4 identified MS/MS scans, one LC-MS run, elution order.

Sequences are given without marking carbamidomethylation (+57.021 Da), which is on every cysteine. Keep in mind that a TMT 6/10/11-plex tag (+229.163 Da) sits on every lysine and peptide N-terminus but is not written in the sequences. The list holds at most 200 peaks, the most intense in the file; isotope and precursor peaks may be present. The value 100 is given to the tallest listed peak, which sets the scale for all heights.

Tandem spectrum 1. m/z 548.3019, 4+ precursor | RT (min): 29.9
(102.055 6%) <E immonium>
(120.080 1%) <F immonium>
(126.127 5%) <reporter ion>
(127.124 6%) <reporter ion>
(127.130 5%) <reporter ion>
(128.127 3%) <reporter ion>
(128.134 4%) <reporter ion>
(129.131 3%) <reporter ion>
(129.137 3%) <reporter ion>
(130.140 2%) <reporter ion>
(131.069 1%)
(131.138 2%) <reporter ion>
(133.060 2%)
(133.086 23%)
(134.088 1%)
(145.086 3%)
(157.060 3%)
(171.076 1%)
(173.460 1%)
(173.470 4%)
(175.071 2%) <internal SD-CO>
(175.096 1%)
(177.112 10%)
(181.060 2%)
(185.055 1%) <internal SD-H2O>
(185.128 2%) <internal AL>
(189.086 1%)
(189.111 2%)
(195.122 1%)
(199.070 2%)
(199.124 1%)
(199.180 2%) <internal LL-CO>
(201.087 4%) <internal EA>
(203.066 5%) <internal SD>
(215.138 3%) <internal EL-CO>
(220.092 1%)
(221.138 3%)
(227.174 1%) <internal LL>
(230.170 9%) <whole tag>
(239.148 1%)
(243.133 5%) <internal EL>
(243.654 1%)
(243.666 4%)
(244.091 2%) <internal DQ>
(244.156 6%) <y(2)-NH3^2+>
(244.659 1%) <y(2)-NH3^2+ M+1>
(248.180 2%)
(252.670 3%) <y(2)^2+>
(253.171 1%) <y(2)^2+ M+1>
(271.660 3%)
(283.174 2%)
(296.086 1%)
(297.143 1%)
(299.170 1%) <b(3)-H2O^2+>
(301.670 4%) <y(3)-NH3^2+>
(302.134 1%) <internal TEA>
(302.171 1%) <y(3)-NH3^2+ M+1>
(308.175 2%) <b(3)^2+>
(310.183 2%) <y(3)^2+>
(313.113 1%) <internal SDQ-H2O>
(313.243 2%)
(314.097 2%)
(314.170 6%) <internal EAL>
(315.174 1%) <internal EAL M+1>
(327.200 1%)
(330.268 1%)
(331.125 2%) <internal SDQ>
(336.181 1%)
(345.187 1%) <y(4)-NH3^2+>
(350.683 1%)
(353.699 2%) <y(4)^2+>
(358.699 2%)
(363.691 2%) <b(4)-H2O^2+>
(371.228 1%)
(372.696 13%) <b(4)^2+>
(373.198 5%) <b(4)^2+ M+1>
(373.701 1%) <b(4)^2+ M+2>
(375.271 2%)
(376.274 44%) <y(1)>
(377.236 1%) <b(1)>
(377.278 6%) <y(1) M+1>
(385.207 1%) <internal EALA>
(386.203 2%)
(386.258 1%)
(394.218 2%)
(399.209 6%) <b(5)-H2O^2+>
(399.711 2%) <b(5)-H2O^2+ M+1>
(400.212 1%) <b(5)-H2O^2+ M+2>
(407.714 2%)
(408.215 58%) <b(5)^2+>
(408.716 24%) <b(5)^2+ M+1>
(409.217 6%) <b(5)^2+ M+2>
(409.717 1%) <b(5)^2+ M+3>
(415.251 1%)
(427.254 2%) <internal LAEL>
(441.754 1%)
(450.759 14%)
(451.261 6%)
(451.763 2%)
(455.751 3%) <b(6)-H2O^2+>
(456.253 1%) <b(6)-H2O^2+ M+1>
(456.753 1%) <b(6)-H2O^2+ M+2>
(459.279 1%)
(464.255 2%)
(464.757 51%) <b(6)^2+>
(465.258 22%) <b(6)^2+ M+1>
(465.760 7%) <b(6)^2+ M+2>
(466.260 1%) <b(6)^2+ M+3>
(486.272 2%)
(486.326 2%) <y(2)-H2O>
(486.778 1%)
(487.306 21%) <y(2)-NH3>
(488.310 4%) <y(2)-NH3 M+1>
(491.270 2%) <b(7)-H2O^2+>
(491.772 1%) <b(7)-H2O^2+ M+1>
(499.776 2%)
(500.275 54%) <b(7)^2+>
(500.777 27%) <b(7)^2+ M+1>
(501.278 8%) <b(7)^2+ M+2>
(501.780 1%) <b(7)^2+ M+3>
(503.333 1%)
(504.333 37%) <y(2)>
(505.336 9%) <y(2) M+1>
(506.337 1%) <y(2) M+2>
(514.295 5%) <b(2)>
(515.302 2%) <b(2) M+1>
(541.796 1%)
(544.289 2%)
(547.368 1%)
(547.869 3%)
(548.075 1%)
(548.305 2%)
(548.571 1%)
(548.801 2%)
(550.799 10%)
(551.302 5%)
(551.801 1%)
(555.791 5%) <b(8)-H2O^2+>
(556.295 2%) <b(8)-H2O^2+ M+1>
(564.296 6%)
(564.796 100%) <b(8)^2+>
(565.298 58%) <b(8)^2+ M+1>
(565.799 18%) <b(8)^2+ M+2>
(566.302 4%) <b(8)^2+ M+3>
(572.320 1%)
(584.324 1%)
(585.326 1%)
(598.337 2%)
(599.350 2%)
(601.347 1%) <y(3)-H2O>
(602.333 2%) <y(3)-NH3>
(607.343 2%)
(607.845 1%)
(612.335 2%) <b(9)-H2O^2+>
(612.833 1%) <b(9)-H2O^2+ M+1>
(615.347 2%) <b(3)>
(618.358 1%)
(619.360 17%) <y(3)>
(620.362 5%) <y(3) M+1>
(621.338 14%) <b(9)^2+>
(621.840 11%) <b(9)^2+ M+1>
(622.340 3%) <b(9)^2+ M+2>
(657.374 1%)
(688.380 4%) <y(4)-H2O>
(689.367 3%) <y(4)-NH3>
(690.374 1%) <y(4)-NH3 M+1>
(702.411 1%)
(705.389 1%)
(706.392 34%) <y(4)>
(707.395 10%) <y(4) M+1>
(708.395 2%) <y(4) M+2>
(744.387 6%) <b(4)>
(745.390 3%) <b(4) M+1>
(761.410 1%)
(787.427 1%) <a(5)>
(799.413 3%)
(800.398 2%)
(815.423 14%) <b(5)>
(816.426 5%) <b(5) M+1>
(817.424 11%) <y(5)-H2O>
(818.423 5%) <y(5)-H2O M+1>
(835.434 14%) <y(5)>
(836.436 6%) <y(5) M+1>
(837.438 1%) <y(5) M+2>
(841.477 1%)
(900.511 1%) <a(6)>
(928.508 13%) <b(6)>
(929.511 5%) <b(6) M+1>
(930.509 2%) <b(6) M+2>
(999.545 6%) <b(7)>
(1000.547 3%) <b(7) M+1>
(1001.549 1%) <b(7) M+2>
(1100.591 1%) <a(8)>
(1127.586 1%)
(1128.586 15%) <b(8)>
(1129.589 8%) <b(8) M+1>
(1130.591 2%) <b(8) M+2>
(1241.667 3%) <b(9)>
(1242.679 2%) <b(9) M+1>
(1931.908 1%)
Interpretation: FHTEALAELLESDQK picked at isotope +1 (99%)
Organism: Chaetomium thermophilum

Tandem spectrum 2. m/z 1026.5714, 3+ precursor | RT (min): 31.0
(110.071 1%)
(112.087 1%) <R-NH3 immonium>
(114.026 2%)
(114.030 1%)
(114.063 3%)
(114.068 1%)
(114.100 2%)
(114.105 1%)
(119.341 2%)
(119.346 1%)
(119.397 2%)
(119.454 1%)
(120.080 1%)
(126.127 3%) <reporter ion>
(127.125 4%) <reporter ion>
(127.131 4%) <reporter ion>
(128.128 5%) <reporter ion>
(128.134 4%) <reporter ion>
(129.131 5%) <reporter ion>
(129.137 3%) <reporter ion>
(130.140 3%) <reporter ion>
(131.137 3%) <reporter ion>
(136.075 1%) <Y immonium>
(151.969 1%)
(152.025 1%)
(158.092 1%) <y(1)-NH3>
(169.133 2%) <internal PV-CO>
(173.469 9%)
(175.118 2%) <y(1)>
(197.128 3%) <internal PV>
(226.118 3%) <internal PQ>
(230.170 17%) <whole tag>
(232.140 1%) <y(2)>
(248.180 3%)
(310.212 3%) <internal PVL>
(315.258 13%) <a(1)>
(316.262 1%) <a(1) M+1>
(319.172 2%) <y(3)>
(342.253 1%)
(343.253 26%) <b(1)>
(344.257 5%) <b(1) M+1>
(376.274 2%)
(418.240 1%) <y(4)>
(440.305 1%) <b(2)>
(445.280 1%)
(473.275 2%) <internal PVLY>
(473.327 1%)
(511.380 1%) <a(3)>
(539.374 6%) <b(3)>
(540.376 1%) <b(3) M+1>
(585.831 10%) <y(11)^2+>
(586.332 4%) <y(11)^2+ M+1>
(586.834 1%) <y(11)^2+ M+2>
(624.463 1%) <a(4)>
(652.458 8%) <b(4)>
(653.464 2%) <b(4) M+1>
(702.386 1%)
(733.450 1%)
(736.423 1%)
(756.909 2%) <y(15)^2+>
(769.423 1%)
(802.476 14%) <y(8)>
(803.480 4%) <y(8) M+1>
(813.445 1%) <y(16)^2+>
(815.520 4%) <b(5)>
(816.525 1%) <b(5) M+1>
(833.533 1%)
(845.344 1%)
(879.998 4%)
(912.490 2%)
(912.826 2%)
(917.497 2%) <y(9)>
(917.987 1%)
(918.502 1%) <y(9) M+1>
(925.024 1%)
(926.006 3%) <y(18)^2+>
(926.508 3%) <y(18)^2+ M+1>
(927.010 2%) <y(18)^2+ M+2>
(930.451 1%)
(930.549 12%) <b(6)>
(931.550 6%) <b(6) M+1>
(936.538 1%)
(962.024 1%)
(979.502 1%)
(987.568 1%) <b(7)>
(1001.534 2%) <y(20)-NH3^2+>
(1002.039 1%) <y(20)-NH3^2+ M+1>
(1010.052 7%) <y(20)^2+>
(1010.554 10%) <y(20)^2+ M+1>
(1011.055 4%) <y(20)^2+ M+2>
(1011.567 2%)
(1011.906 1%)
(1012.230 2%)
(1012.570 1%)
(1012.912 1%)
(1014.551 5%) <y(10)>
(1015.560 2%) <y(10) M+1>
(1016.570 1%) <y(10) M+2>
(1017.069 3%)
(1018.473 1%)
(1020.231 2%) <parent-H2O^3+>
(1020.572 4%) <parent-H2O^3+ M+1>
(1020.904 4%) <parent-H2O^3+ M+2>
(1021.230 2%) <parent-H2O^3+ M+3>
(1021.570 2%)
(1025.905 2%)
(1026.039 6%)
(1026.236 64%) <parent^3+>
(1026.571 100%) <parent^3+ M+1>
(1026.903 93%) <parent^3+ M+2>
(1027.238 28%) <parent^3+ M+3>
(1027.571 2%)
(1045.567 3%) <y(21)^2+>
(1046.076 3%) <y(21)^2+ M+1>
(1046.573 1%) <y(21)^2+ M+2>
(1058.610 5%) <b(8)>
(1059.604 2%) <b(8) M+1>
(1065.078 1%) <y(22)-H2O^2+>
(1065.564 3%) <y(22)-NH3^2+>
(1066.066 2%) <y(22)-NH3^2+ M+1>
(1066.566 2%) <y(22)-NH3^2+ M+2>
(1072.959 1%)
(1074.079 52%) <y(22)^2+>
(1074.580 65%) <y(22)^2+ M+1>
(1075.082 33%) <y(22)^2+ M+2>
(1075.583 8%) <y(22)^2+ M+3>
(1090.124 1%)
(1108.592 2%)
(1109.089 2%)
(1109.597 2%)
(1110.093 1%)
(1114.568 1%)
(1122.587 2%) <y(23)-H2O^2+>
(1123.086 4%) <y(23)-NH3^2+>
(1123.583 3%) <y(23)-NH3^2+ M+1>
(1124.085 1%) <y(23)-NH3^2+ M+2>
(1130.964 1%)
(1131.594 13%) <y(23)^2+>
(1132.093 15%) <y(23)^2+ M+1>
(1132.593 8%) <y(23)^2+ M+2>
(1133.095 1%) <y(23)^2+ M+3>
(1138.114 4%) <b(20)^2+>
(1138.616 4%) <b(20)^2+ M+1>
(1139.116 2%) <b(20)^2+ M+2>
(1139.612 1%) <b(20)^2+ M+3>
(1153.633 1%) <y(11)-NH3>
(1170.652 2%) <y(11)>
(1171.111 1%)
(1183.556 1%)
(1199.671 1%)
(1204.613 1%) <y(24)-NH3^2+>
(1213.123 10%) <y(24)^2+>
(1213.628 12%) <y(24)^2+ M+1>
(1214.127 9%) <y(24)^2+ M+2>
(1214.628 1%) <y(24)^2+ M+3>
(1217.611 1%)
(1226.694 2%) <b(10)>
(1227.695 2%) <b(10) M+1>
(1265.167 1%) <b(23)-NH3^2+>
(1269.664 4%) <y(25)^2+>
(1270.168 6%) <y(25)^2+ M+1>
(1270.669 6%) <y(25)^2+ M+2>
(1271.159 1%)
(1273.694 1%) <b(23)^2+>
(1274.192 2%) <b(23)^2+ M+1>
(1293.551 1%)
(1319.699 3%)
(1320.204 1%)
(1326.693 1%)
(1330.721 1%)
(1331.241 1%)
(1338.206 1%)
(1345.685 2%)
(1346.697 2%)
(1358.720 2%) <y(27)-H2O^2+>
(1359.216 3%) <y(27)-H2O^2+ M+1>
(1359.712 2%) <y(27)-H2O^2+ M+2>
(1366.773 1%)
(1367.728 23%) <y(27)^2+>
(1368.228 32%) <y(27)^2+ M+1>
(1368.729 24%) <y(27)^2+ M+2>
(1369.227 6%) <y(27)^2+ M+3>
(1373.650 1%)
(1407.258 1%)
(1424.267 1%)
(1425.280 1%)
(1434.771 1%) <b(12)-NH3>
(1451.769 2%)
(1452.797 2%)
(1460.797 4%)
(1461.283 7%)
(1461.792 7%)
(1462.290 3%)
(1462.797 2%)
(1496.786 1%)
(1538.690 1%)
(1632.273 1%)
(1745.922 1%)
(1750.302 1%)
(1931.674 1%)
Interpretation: LPVLYN(deam)GAPAPQLGLGDRPDSLAIVSGR picked at isotope +1 (90%)
Organism: Chaetomium thermophilum

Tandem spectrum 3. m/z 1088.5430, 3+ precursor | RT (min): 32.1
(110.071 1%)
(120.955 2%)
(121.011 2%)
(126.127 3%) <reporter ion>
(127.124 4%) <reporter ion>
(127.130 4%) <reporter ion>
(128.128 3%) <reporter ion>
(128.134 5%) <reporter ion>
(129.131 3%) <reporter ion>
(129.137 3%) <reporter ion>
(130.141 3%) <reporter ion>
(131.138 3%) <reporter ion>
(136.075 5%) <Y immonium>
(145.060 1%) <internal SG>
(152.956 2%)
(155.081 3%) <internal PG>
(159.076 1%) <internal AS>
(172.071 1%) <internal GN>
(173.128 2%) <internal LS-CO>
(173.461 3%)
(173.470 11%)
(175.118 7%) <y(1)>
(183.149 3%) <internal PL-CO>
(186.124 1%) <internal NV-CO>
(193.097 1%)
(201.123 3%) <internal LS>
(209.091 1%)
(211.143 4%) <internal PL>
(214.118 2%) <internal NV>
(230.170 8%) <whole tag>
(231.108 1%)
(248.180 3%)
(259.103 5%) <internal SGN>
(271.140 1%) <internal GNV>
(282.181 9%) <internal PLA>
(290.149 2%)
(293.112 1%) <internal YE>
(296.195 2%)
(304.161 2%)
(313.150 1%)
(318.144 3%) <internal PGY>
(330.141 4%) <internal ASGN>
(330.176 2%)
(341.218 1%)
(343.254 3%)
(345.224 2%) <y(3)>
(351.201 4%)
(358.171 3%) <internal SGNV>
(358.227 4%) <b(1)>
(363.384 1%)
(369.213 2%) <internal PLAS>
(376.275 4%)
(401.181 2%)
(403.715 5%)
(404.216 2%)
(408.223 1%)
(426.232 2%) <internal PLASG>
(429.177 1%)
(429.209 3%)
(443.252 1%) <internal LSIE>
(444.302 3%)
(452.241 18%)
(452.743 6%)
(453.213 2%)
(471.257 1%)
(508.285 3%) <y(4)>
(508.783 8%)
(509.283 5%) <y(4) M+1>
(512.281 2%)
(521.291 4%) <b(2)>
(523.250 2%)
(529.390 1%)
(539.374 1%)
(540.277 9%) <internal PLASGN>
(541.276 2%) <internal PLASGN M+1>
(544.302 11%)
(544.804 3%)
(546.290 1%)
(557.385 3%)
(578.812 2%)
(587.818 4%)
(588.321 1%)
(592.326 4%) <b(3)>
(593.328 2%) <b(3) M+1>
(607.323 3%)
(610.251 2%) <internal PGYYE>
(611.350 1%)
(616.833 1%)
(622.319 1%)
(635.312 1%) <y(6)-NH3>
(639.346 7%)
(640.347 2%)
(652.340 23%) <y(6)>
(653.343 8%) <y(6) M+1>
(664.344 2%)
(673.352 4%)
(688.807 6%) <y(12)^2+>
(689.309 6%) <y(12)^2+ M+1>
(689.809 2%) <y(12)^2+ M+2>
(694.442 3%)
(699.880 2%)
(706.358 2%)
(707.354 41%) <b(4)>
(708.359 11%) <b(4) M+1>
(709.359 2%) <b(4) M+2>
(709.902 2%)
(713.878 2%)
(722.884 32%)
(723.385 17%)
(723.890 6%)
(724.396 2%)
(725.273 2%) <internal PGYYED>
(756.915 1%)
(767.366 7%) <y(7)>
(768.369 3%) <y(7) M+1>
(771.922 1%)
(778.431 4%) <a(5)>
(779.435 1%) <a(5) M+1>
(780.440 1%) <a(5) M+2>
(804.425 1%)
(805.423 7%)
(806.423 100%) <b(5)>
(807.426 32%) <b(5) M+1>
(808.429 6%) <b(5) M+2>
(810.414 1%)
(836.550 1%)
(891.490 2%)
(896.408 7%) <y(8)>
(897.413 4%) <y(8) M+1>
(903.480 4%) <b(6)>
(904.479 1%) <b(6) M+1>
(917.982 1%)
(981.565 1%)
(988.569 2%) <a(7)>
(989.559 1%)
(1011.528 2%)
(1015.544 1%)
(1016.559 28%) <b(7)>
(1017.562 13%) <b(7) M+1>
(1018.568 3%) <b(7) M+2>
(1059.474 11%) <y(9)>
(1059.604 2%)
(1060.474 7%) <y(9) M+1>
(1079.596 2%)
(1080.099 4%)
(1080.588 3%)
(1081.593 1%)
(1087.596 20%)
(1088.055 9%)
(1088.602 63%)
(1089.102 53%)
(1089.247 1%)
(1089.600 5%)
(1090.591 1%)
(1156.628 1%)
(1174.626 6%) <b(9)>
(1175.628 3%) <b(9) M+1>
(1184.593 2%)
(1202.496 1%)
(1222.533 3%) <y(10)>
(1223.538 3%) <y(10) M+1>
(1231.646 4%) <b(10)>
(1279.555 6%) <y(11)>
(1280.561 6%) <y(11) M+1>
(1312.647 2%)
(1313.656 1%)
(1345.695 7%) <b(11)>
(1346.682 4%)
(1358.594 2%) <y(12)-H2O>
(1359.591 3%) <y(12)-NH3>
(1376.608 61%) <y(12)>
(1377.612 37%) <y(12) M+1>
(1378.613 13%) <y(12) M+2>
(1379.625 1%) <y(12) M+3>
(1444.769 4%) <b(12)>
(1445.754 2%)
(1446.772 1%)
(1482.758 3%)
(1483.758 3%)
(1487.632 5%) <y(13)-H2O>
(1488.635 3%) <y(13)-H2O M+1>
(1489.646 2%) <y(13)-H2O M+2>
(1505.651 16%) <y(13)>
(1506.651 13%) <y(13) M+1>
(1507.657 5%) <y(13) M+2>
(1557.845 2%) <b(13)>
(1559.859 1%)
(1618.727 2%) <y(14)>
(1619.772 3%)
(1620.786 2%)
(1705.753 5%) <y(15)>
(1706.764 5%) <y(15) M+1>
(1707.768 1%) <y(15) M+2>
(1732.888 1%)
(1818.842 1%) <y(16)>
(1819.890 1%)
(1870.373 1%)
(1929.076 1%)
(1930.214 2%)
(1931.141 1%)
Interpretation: QYADVPLASGNVLSIEPGYYEDGSYGIR picked at isotope +1 (99%)
Organism: Chaetomium thermophilum

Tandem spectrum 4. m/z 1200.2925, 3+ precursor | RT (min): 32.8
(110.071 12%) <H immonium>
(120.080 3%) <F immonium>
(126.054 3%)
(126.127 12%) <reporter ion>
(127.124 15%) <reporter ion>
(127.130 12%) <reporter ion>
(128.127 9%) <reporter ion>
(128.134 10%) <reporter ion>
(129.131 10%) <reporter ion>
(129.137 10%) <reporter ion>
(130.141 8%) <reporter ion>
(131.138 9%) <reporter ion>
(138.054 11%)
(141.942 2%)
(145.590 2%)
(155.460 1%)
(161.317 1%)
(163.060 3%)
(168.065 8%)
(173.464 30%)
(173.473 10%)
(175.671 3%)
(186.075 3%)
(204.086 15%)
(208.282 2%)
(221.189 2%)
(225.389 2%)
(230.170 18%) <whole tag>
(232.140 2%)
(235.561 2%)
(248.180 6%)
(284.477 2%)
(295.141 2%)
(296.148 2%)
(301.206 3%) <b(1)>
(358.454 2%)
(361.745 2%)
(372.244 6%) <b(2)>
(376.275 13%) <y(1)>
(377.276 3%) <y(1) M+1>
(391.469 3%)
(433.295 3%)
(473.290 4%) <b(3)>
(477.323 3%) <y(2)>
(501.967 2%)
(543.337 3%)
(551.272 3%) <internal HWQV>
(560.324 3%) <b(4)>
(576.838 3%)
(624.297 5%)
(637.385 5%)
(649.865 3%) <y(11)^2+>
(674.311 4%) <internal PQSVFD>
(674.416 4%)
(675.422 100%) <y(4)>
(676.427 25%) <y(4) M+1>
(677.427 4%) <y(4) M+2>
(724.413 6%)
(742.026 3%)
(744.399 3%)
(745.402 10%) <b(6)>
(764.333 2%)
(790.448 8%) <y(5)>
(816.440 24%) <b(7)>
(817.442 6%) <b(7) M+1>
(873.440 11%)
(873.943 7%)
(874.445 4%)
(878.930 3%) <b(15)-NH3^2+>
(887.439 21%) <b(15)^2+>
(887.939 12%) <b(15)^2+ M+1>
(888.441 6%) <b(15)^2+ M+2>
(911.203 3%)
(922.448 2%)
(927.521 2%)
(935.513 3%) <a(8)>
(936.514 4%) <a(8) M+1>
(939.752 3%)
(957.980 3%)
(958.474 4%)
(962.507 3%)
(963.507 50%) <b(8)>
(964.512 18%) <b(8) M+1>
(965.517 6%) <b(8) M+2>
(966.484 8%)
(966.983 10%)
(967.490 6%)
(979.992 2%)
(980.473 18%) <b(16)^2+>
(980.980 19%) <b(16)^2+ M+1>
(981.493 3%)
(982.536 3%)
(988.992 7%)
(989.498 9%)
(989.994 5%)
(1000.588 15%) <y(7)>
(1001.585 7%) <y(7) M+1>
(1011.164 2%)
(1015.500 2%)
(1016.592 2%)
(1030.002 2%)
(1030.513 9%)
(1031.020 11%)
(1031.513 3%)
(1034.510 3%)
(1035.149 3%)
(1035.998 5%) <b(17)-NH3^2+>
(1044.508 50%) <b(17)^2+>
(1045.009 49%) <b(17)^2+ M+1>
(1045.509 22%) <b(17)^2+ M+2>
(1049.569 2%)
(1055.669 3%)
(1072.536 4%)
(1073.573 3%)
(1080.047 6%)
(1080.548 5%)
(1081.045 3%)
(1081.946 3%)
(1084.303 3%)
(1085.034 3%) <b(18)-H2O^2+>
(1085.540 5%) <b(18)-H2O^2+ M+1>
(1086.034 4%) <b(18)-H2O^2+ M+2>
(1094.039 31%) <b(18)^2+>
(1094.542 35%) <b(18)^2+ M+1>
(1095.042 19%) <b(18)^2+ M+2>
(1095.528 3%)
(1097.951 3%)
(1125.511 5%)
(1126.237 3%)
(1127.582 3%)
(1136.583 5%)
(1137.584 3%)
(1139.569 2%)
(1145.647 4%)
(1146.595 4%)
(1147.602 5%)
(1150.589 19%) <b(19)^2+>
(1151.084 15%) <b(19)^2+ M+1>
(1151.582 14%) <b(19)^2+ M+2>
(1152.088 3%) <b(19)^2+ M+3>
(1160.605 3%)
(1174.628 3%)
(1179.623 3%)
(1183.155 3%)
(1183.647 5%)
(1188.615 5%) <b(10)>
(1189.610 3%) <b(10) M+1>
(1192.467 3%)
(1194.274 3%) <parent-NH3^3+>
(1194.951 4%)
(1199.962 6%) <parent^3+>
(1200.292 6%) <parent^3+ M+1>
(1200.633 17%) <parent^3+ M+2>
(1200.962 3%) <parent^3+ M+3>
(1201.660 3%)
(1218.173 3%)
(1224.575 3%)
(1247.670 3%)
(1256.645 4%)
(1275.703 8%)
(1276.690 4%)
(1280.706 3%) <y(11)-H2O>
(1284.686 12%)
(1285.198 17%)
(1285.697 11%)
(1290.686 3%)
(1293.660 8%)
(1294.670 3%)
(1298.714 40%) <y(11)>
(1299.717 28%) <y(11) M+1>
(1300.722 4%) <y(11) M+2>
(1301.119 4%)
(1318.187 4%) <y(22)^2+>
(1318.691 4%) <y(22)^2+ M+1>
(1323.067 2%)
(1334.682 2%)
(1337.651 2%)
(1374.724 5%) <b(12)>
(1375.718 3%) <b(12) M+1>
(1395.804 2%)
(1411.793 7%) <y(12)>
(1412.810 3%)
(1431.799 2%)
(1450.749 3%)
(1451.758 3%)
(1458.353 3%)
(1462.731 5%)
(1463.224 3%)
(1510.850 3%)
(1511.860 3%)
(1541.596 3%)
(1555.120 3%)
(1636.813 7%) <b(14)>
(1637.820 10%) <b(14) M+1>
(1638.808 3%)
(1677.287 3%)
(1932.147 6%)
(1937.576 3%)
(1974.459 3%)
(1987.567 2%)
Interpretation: AATSGQAFPQSVFDHWQVLPGGSPLDPTTK picked at isotope +1 (99%)
Organism: Chaetomium thermophilum

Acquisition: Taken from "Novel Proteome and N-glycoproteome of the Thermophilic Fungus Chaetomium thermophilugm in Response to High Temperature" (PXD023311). Sample from Thermochaetoides thermophila. The study asks how the thermophilic fungus Chaetomium thermophilum adapts to high temperature. Mycelia grown for 3 days at the minimum, optimum and maximum growth temperatures (30, 50 and 55 °C) were compared by TMT-labelled quantitative proteomics and HILIC-enriched N-glycoproteomics. The digest was prepared with trypsin. The measurements used Q Exactive Plus as the mass spectrometer and HCD for fragmentation.